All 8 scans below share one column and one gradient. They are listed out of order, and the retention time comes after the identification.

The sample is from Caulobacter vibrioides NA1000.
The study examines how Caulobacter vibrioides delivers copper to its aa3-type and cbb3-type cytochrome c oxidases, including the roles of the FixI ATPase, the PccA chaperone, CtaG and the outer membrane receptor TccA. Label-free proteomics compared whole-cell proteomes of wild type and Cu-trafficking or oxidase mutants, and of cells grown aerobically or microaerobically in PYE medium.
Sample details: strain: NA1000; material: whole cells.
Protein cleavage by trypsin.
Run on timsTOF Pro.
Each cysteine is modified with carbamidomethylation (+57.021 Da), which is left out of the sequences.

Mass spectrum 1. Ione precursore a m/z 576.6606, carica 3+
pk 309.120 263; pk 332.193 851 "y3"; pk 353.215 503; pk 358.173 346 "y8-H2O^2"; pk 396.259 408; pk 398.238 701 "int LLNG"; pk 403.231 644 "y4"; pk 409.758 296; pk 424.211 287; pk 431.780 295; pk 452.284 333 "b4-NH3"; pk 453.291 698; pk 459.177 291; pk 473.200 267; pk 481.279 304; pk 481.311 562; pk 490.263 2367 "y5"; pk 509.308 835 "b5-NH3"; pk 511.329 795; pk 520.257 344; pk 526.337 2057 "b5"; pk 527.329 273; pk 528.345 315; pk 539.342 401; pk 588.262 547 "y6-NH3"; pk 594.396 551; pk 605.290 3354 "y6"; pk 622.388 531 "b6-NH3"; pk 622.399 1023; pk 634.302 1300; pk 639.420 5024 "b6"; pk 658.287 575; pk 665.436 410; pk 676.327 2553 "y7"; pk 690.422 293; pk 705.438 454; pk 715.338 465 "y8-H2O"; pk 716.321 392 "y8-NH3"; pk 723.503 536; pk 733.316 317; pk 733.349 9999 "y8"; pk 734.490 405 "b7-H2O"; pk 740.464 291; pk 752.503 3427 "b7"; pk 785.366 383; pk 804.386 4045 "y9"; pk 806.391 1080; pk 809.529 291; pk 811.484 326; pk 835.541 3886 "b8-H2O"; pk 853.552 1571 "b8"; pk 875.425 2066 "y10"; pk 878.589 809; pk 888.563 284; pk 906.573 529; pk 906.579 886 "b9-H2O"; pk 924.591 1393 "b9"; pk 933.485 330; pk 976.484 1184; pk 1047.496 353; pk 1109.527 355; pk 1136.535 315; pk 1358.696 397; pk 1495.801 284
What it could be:
1. KLLNGLLTAAGADSAGQK [99%]
Retention time: 35.0 min

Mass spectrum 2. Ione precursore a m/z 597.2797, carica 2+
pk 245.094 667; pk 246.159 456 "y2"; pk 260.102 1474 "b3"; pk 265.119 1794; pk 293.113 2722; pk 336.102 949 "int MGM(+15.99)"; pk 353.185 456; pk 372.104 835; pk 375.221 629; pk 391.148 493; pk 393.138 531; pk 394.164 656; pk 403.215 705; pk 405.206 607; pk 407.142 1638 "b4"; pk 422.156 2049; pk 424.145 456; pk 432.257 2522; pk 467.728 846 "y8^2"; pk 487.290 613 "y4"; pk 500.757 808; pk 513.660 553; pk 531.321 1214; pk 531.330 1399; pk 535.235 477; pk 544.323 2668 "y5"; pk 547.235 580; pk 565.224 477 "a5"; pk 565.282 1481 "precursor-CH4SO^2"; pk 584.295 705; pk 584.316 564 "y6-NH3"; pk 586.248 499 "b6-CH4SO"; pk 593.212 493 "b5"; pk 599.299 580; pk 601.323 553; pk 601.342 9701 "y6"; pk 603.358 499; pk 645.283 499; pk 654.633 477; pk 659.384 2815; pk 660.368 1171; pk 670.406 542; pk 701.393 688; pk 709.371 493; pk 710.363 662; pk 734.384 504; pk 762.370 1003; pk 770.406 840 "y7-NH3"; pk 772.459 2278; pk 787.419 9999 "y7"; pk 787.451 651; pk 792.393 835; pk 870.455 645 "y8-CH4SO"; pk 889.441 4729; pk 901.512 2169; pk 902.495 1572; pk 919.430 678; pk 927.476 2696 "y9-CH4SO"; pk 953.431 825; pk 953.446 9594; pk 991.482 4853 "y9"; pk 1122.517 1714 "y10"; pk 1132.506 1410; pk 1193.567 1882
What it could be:
1. AMGM(+15.99)WGGLQAR [99%]
Retention time: 30.9 min

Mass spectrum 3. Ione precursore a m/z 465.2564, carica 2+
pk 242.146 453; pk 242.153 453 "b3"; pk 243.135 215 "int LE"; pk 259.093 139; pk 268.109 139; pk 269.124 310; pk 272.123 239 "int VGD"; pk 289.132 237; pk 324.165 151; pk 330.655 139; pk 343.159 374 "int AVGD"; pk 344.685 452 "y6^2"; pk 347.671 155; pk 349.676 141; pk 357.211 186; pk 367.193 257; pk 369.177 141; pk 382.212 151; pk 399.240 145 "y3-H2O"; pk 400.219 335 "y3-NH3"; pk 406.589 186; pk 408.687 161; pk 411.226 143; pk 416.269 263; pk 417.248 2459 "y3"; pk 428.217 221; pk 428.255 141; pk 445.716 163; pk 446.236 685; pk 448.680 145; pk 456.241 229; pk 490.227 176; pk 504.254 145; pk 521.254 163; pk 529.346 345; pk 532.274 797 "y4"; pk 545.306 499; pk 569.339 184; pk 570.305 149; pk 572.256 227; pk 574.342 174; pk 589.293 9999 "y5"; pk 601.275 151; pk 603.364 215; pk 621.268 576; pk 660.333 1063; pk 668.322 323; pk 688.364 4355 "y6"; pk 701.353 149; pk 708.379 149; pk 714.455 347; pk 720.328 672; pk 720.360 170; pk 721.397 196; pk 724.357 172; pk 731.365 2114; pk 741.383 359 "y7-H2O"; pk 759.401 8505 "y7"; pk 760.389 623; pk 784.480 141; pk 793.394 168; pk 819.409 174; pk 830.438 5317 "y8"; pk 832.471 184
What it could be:
1. VAAVGDLER [99%]
Retention time: 23.7 min

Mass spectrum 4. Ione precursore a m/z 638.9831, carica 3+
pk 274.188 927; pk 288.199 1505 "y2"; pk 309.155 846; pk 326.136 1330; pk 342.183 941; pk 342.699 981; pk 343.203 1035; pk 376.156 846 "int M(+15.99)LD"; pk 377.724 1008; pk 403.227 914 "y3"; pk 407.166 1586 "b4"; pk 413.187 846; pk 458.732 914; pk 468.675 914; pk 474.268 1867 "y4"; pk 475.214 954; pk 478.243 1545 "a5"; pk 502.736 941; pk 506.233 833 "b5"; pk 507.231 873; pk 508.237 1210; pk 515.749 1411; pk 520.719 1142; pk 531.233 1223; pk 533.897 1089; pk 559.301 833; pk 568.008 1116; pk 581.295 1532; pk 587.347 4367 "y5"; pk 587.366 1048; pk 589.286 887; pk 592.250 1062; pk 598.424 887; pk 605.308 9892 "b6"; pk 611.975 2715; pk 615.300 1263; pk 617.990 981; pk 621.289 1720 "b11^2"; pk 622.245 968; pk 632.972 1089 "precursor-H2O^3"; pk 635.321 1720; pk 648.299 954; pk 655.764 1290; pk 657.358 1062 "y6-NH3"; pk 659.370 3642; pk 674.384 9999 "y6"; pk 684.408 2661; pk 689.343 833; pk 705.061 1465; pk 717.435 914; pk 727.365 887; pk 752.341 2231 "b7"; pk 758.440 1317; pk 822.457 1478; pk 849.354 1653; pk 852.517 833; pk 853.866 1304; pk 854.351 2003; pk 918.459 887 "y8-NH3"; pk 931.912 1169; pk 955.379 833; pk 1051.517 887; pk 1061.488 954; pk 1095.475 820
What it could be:
1. HGPDVVM(+15.99)LDNFSLADLR [99%]
Retention time: 41.5 min

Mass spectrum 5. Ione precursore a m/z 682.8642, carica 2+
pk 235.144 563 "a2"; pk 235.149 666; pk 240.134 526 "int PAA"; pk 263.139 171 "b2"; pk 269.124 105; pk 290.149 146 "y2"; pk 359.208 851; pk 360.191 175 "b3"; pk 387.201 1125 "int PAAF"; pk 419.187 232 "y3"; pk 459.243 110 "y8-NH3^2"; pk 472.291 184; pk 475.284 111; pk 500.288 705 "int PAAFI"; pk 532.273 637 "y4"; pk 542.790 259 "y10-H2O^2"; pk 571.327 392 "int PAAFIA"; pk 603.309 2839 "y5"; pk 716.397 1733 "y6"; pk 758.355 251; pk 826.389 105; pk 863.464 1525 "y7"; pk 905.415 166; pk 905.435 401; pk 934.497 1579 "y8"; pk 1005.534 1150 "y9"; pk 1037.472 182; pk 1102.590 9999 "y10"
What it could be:
1. YVPAAFIAIEDR [99%]
Retention time: 40.1 min

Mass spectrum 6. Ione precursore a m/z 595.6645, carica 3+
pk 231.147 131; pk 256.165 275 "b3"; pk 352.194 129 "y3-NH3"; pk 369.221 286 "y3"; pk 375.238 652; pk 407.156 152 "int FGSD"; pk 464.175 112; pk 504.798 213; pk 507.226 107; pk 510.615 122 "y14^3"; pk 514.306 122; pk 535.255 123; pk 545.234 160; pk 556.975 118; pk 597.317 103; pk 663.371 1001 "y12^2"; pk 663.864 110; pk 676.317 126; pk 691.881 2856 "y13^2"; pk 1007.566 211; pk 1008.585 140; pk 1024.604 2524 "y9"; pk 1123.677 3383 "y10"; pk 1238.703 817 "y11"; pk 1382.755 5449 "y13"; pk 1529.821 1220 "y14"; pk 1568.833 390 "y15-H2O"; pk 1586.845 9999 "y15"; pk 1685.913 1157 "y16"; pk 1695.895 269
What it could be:
1. VVGFGSDVPAFLARPPR [99%]
Retention time: 40.0 min

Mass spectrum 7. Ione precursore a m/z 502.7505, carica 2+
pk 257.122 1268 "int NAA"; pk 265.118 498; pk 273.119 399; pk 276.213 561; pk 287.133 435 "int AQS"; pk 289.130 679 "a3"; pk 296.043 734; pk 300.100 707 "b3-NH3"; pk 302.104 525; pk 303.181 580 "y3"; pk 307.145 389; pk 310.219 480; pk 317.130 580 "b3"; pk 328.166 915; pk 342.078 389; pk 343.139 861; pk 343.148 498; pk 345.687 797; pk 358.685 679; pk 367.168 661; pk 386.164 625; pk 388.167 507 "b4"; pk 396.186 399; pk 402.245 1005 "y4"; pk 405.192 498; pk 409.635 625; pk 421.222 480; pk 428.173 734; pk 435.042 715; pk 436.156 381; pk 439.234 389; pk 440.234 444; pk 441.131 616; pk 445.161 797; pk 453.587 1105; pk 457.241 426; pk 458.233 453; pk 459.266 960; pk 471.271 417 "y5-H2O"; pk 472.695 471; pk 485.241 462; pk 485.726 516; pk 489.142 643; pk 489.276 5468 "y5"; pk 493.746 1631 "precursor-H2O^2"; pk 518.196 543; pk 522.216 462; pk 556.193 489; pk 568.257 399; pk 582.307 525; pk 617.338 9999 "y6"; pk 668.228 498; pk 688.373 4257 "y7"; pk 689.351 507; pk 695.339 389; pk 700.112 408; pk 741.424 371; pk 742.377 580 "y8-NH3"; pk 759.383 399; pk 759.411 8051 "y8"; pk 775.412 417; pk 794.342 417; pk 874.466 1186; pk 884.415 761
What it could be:
1. MNAAQSVAGR [99%]
Retention time: 16.7 min

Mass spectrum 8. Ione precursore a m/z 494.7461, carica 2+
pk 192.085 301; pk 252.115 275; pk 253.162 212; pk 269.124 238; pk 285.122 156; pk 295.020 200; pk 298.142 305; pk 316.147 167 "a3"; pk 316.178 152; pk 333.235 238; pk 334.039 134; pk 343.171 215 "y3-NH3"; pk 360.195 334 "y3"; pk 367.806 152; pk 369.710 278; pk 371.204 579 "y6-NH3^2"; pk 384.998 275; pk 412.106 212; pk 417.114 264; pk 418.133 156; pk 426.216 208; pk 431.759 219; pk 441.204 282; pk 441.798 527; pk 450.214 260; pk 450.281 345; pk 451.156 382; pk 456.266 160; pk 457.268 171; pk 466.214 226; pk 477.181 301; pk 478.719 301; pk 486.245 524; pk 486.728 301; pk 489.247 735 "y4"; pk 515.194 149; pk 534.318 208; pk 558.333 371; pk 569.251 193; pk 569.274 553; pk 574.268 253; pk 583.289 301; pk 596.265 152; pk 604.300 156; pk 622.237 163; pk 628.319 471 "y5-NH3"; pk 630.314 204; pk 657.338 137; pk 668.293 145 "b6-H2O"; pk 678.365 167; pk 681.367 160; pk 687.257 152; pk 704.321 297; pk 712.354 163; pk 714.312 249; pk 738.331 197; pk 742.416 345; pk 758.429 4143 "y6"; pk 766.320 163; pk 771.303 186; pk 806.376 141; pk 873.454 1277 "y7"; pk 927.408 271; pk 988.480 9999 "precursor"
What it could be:
1. DDIREGQR [95%]
Retention time: 11.2 min